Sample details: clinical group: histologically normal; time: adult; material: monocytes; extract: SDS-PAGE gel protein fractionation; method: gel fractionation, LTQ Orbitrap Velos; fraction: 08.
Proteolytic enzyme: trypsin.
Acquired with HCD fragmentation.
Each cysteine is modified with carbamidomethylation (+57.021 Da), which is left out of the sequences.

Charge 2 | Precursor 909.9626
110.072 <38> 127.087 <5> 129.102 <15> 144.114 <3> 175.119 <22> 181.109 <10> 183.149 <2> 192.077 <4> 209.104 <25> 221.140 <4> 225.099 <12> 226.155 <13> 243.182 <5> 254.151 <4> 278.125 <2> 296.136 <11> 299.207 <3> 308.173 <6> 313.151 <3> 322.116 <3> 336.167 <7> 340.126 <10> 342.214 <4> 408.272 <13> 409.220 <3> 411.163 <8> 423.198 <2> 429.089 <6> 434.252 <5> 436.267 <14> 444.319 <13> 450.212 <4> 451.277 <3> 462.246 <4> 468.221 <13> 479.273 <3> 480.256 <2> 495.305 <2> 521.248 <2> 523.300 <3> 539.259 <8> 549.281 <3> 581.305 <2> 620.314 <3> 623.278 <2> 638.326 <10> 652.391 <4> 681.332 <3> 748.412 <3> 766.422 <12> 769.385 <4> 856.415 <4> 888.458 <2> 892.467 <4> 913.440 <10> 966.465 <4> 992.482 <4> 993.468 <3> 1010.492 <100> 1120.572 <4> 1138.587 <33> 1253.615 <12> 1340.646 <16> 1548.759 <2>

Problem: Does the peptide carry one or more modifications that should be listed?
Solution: Yes, this peptide has carbamylation on the N-terminus.

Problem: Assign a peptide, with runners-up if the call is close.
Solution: [+43.0058]-KVAHSDKPGSTSTASFR
Confidence in the match: 99%

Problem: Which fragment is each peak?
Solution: [(110.072, "Imm-H"), (144.114, "a1"), (175.119, "y1"), (181.109, "internal AH-CO"), (209.104, "internal AH"), (225.099, "internal HS"), (226.155, "internal KP"), (243.182, "a2"), (254.151, "b2-NH3"), (278.125, "internal AHS-H2O"), (296.136, "internal AHS"), (308.173, "internal VAH"), (322.116, "internal HSD-H2O"), (340.126, "internal HSD"), (342.214, "b3"), (409.220, "y3"), (411.163, "internal AHSD"), (451.277, "a4"), (462.246, "b4-NH3"), (468.221, "internal HSDK"), (479.273, "b4"), (480.256, "y4"), (549.281, "b5-NH3"), (581.305, "y5"), (681.332, "b6"), (769.385, "y7"), (856.415, "y8"), (913.440, "y9"), (992.482, "y10-H2O"), (993.468, "y10-NH3"), (1010.492, "y10"), (1120.572, "y11-H2O"), (1138.587, "y11"), (1253.615, "y12"), (1340.646, "y13")]